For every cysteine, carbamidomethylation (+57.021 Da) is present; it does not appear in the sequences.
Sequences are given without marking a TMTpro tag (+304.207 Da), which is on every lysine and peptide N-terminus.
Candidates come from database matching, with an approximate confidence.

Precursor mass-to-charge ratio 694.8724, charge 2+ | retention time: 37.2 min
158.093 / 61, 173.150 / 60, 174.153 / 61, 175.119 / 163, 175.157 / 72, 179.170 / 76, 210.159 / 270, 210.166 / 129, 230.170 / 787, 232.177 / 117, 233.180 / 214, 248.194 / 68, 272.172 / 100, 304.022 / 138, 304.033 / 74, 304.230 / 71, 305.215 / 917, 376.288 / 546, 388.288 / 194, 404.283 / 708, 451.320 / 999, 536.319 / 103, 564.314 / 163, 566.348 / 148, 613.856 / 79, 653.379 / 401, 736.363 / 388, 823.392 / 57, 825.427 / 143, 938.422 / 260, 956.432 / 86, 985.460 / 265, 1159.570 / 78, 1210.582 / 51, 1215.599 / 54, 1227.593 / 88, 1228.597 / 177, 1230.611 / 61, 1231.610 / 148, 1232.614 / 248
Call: VCGDSDK
Assignment confidence: 99%
Competing matches: none found
PTMs: only the fixed ones; Calculated mass: 1387.7263 Da; Precursor error: +2.9 ppm; Protein match: T-complex protein 1 subunit zeta (Cct6a, F7ELS2); Organism: Rattus norvegicus; Precursor neutral mass: 1387.730 Da
Interpreted peaks:
305.22,tag ion
376.29,a1
404.28,b1
451.32,y1
536.32,a2
564.31,b2
566.35,y2
653.38,y3
736.36,b4
823.39,b5
825.43,y5
938.42,b6
985.46,y6

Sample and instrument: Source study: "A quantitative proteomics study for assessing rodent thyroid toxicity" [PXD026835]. The sample is from Rattus norvegicus. Tissue lysed in RIPA buffer with inhibitors; SP3 digestion with trypsin; TMTpro 16-plex labelling; two fractions; nano-LC (UltiMate 3000, NanoMate ESI) on Q Exactive HF, top-15 data-dependent acquisition. Sample conditions: strain: Wistar (RjHan:WI), male; material: liver; fraction: 1. The digest was prepared with trypsin. Run on Q Exactive HF, fragmented with HCD.